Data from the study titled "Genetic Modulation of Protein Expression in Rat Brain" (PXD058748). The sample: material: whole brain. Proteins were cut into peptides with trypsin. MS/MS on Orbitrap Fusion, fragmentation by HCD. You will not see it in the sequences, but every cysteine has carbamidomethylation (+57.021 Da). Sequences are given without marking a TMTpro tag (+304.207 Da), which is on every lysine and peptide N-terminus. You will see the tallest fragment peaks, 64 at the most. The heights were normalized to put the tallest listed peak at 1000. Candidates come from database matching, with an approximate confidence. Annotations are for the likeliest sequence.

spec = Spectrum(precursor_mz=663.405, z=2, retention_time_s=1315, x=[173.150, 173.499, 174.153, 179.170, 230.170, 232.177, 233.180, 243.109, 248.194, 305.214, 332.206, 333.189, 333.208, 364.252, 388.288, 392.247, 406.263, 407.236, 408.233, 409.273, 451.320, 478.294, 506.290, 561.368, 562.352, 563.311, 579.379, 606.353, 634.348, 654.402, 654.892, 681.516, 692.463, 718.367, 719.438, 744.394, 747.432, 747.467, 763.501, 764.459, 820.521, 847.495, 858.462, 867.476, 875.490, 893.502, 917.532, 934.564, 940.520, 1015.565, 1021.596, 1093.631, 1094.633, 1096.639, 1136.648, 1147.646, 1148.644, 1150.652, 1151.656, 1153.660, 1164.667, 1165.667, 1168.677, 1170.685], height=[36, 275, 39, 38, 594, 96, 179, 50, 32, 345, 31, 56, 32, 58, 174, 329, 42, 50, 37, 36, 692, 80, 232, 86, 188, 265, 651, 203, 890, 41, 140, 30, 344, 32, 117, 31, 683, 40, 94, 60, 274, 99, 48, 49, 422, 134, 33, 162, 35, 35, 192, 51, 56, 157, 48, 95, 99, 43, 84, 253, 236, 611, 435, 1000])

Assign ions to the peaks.
634.348 [b4] | 451.320 [y1] | 747.432 [b5] | 579.379 [y2] | 875.490 [b6] | 305.214 [cleaved tag] | 692.463 [y3] | 392.247 [b1] | 820.521 [y5] | 563.311 [b3] | 506.290 [b2] | 606.353 [a4] | 562.352 [y2-NH3] | 934.564 [y6] | 654.892 [precursor-NH3++] | 719.438 [a5] | 847.495 [a6] | 763.501 [y4] | 561.368 [y2-H2O] | 478.294 [a2] | 364.252 [a1] | 243.109 [internal NGA] | 858.462 [b6-NH3] | 654.402 [precursor-H2O++] | 917.532 [y6-NH3]

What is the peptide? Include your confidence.
SNGAIQK
Probability correct: 99%

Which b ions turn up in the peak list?
b1, b2, b3, b4, b5 and b6.

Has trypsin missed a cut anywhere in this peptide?
No missed sites.

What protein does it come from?
General vesicular transport factor p115 (Uso1, P41542), residues 196 to 202.